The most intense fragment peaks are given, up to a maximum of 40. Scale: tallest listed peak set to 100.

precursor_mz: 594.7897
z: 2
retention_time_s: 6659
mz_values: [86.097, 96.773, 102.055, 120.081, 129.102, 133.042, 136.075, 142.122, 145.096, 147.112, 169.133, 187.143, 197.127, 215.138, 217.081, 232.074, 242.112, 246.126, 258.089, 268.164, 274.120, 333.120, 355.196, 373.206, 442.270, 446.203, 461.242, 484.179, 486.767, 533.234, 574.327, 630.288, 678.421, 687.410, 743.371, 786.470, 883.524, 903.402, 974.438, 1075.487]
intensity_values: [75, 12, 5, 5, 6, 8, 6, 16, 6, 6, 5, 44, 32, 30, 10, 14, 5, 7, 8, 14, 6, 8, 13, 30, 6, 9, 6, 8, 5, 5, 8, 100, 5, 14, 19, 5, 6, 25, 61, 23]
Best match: not identified
Neutral mass: 1187.565 Da

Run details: Sample conditions: organism: Synechococcus; treatment: cyanophage infection. Proteins were digested with trypsin. Recorded with HCD fragmentation (instrument: Q Exactive).